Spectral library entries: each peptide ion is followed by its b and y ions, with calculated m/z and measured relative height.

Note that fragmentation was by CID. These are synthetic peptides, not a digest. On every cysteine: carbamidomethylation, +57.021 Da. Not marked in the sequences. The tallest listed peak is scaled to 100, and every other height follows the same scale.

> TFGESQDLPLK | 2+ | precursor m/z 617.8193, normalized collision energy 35
249.1234 (rel. 24) = b2
260.1969 (rel. 2) = y2
293.1840 (rel. 1) = y5 2+
306.1448 (rel. 5) = b3
357.2133 (rel. 55) = y6 2+
357.2496 (rel. 55) = y3
400.7292 (rel. 1) = y7 2+
435.1874 (rel. 11) = b4
465.2505 (rel. 1) = y8 2+
470.3337 (rel. 19) = y4
522.2195 (rel. 2) = b5
567.2955 (rel. 7) = y10 2+
585.3607 (rel. 11) = y5
650.2780 (rel. 3) = b6
713.4192 (rel. 10) = y6
765.3050 (rel. 12) = b7
800.4512 (rel. 42) = y7
878.3890 (rel. 26) = b8
929.4938 (rel. 9) = y8
975.4418 (rel. 1) = b9
986.5153 (rel. 100) = y9
1088.5259 (rel. 8) = b10
1133.5837 (rel. 1) = y10

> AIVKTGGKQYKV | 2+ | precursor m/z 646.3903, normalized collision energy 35
185.1284 (rel. 2) = b2
246.1812 (rel. 4) = y2
284.1969 (rel. 5) = b3
314.1949 (rel. 1) = b7 2+
378.2423 (rel. 1) = b8 2+
390.2242 (rel. 1) = y7 2+
409.2445 (rel. 4) = y3
412.2918 (rel. 4) = b4
440.7480 (rel. 1) = y8 2+
442.2716 (rel. 1) = b9 2+
504.7955 (rel. 15) = y9 2+
513.3395 (rel. 8) = b5
523.8033 (rel. 4) = b10 2+
537.3031 (rel. 3) = y4
554.3297 (rel. 30) = y10 2+
570.3610 (rel. 3) = b6
587.8508 (rel. 100) = b11 2+
610.8717 (rel. 2) = y11 2+
627.3824 (rel. 1) = b7
665.3981 (rel. 1) = y5
722.4196 (rel. 4) = y6
755.4774 (rel. 8) = b8
779.4410 (rel. 21) = y7
880.4887 (rel. 43) = y8
883.5359 (rel. 7) = b9
1008.5837 (rel. 14) = y9
1046.5994 (rel. 18) = b10
1107.6521 (rel. 5) = y10
1174.6942 (rel. 1) = b11

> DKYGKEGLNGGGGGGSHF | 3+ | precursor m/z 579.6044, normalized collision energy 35
166.0863 (rel. 1) = y1
195.5922 (rel. 1) = y3 2+
204.0999 (rel. 1) = b3 2+
224.1030 (rel. 1) = y4 2+
244.1292 (rel. 6) = b2
252.6137 (rel. 1) = y5 2+
281.1244 (rel. 1) = y6 2+
296.6581 (rel. 1) = b5 2+
303.1452 (rel. 2) = y2
338.1459 (rel. 1) = y8 2+
361.1794 (rel. 1) = b6 2+
366.6566 (rel. 1) = y9 2+
390.1772 (rel. 2) = y3
407.1925 (rel. 7) = b3
423.6781 (rel. 2) = y10 2+
446.2322 (rel. 2) = b8 2+
447.1987 (rel. 2) = y4
464.2140 (rel. 2) = b4
503.2536 (rel. 4) = b9 2+
504.2201 (rel. 5) = y5
531.7643 (rel. 2) = b10 2+
560.2751 (rel. 2) = b11 2+
561.2416 (rel. 9) = y6
573.2521 (rel. 1) = y13 2+
588.7858 (rel. 1) = b12 2+
592.3090 (rel. 2) = b5
617.2966 (rel. 1) = b13 2+
618.2631 (rel. 8) = y7
637.2996 (rel. 4) = y14 2+
645.8073 (rel. 1) = b14 2+
665.8104 (rel. 38) = y15 2+
674.3180 (rel. 3) = b15 2+
675.2845 (rel. 7) = y8
717.8340 (rel. 6) = b16 2+
721.3515 (rel. 1) = b6
732.3060 (rel. 12) = y9
747.3420 (rel. 100) = y16 2+
778.3730 (rel. 2) = b7
786.3635 (rel. 7) = b17 2+
811.3895 (rel. 1) = y17 2+
846.3489 (rel. 4) = y10
891.4570 (rel. 3) = b8
959.4330 (rel. 1) = y11
1005.5000 (rel. 1) = b9
1016.4544 (rel. 2) = y12
1062.5215 (rel. 1) = b10
1119.5430 (rel. 1) = b11
1145.4971 (rel. 1) = y13
1176.5643 (rel. 1) = b12
1233.5858 (rel. 1) = b13
1273.5920 (rel. 1) = y14
1290.6073 (rel. 1) = b14
1330.6134 (rel. 1) = y15
1347.6288 (rel. 1) = b15

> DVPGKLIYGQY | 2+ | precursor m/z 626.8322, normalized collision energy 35
182.0812 (rel. 1) = y1
215.1026 (rel. 1) = b2
249.1396 (rel. 1) = b5 2+
310.1397 (rel. 1) = y2
312.1554 (rel. 1) = b3
362.2236 (rel. 1) = b7 2+
367.1612 (rel. 2) = y3
369.1768 (rel. 1) = b4
442.7475 (rel. 1) = y7 2+
443.7553 (rel. 1) = b8 2+
471.2582 (rel. 1) = y8 2+
472.2660 (rel. 1) = b9 2+
497.2718 (rel. 1) = b5
519.7845 (rel. 100) = y9 2+
530.2245 (rel. 8) = y4
536.2953 (rel. 3) = b10 2+
569.3188 (rel. 1) = y10 2+
610.3559 (rel. 1) = b6
643.3086 (rel. 1) = y5
723.4399 (rel. 7) = b7
756.3926 (rel. 1) = y6
884.4876 (rel. 1) = y7
886.5033 (rel. 4) = b8
941.5091 (rel. 1) = y8
943.5247 (rel. 1) = b9
1038.5619 (rel. 5) = y9
1071.5834 (rel. 1) = b10
1137.6302 (rel. 1) = y10

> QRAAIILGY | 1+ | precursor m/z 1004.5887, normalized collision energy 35
285.1670 (rel. 4) = b2
352.1867 (rel. 2) = y3
356.2041 (rel. 4) = b3
427.2412 (rel. 6) = b4
465.2708 (rel. 3) = y4
540.3253 (rel. 17) = b5
578.3548 (rel. 1) = y5
649.3920 (rel. 7) = y6
653.4093 (rel. 20) = b6
720.4291 (rel. 4) = y7
766.4934 (rel. 26) = b7
823.5148 (rel. 100) = b8
876.5302 (rel. 13) = y8

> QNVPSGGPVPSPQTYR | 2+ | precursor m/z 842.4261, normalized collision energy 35
243.1088 (rel. 3) = b2
338.1823 (rel. 3) = y2
342.1772 (rel. 19) = b3
439.2299 (rel. 7) = y3
474.2509 (rel. 1) = y8 2+
522.7773 (rel. 1) = y9 2+
526.2620 (rel. 2) = b5
551.2880 (rel. 1) = y10 2+
567.2885 (rel. 2) = y4
583.2834 (rel. 3) = b6
623.3148 (rel. 12) = y12 2+
640.3049 (rel. 5) = b7
664.3413 (rel. 34) = y5
671.8411 (rel. 100) = y13 2+
721.3754 (rel. 25) = y14 2+
737.3577 (rel. 2) = b8
751.3734 (rel. 6) = y6
778.3968 (rel. 6) = y15 2+
836.4261 (rel. 2) = b9
848.4261 (rel. 81) = y7
933.4789 (rel. 2) = b10
947.4945 (rel. 2) = y8
1020.5109 (rel. 10) = b11
1044.5472 (rel. 24) = y9
1101.5687 (rel. 13) = y10
1117.5636 (rel. 1) = b12
1158.5902 (rel. 12) = y11
1245.6222 (rel. 6) = y12
1342.6750 (rel. 93) = y13
1346.6699 (rel. 1) = b14
1441.7434 (rel. 3) = y14
1509.7333 (rel. 5) = b15

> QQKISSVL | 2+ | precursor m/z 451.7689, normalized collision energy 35
132.1019 (rel. 35) = y1
231.1703 (rel. 23) = y2
257.1244 (rel. 8) = b2
293.1714 (rel. 1) = b5 2+
318.2024 (rel. 19) = y3
323.7103 (rel. 1) = y6 2+
336.6874 (rel. 2) = b6 2+
386.2216 (rel. 100) = b7 2+
387.7396 (rel. 4) = y7 2+
405.2344 (rel. 23) = y4
498.3035 (rel. 5) = b4
518.3184 (rel. 5) = y5
585.3355 (rel. 4) = b5
646.4134 (rel. 29) = y6
672.3675 (rel. 14) = b6
771.4359 (rel. 72) = b7
774.4720 (rel. 1) = y7

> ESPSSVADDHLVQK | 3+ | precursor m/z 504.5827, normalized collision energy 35
147.1128 (rel. 1) = y1
187.6235 (rel. 1) = y3 2+
217.0819 (rel. 1) = b2
244.1656 (rel. 1) = y4 2+
275.1714 (rel. 1) = y2
312.6950 (rel. 1) = y5 2+
314.1347 (rel. 1) = b3
370.2085 (rel. 4) = y6 2+
374.2398 (rel. 1) = y3
401.1667 (rel. 1) = b4
427.7220 (rel. 10) = y7 2+
463.2405 (rel. 100) = y8 2+
487.3239 (rel. 28) = y4
488.1987 (rel. 1) = b5
512.7747 (rel. 24) = y9 2+
513.2122 (rel. 15) = b10 2+
556.2908 (rel. 27) = y10 2+
587.2672 (rel. 1) = b6
599.8068 (rel. 22) = y11 2+
619.2884 (rel. 1) = b12 2+
624.3828 (rel. 1) = y5
648.3331 (rel. 41) = y12 2+
683.3177 (rel. 1) = b13 2+
691.8492 (rel. 3) = y13 2+
739.4097 (rel. 1) = y6
773.3312 (rel. 1) = b8
854.4366 (rel. 1) = y7
888.3582 (rel. 1) = b9
925.4738 (rel. 1) = y8
1111.5742 (rel. 1) = y10
1237.5696 (rel. 1) = b12